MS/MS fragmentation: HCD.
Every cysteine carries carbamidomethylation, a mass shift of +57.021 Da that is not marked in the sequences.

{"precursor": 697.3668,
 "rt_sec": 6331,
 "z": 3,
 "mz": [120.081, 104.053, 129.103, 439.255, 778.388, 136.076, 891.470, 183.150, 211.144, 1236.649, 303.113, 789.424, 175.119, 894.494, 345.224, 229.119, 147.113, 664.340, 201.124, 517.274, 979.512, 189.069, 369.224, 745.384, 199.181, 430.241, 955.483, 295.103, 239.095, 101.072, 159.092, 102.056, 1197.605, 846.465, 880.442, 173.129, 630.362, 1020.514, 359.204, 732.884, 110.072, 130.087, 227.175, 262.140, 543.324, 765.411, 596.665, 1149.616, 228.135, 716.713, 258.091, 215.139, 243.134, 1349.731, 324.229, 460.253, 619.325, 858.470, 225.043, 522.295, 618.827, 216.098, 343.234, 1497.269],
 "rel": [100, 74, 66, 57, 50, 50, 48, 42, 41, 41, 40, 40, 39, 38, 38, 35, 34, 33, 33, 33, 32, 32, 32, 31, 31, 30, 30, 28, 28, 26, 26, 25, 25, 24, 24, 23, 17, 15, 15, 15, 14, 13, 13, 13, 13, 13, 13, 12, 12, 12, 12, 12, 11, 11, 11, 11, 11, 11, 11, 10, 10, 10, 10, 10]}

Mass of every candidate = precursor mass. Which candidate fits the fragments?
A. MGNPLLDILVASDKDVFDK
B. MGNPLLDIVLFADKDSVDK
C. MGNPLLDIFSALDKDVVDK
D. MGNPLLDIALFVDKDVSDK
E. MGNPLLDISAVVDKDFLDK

Select E (MGNPLLDISAVVDKDFLDK).

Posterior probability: 99%
What each peak is: 120.081 -> Imm-F, 104.053 -> Imm-M, 129.103 -> y1-H2O, 439.255 -> int PLLD, 1236.649 -> y11, 303.113 -> b3, 789.424 -> y14++, 894.494 -> y16++, 147.113 -> y1, 979.512 -> y8, 189.069 -> b2, 880.442 -> y7, 732.884 -> y13++, 130.087 -> y1-NH3, 262.140 -> y2, 765.411 -> y6, 596.665 -> y16+++, 1149.616 -> y10, 1349.731 -> y12, 324.229 -> int PLL, 619.325 -> y11++ iso1, 522.295 -> y4, 618.827 -> y11++